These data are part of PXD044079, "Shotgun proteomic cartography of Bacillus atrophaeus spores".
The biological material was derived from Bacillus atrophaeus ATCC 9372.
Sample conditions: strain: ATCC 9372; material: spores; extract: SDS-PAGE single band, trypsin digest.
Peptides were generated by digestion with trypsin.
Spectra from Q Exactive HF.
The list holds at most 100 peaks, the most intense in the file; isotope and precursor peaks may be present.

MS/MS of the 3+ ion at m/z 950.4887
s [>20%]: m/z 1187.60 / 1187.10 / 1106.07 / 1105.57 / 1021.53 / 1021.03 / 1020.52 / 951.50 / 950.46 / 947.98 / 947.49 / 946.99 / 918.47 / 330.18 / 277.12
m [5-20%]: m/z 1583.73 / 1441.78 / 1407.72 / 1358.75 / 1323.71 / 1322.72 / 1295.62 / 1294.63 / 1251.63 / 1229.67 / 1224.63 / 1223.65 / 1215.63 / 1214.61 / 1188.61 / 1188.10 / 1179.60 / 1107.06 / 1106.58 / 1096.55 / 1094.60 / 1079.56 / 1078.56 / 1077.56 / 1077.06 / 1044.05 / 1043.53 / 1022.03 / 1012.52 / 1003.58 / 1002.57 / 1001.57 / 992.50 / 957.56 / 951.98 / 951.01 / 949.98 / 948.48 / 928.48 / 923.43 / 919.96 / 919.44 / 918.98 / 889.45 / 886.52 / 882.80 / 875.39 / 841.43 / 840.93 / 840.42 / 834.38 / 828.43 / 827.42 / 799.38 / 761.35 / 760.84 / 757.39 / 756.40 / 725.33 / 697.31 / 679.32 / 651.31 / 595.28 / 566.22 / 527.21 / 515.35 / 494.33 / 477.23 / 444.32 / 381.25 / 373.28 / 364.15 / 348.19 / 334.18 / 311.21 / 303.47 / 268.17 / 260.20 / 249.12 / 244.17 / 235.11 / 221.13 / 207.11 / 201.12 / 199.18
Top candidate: ISFEYGLFGGVNDQVEHAEELAALLK
Match confidence: 90%
Modified residues: none
Elemental formula: C130H197N31O41
Precursor mass error: +5.6 ppm
Matched intensity: 57%
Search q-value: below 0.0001
Protein: Probable dual-specificity RNA methyltransferase RlmN (rlmN, A0ABN3ZBD7)
Organism: Bacillus atrophaeus
Precursor neutral mass: 2848.444 Da
What each peak is:
201.12: b2
207.11: int(SF-CO)
235.11: int(SF)
249.12: int(FE-CO)
260.20: y2
277.12: int(FE)
330.18: b3-H2O
334.18: int(YGL)
348.19: b3
364.15: int(SFE)
373.28: y3
444.32: y4
477.23: b4
515.35: y5
527.21: int(SFEY)
679.32: b6-H2O
697.31: b6
840.42: y15(2+)
886.52: y8
918.47: y17(2+)
918.98: y17(2+)+i
946.99: y18(2+)
947.49: y18(2+)+i
947.98: y18(2+)+2i
948.48: y18(2+)+3i
957.56: y9
1020.52: y19(2+)
1021.03: y19(2+)+i
1021.53: y19(2+)+2i
1022.03: y19(2+)+3i
1077.06: y20(2+)
1077.56: y20(2+)+i
1094.60: y10
1096.55: y21-H2O(2+)
1105.57: y21(2+)
1106.07: y21(2+)+i
1106.58: y21(2+)+2i
1187.10: y22(2+)
1187.60: y22(2+)+i
1188.10: y22(2+)+2i
1188.61: y22(2+)+3i
1223.65: y11
1251.63: y23(2+)
1322.72: y12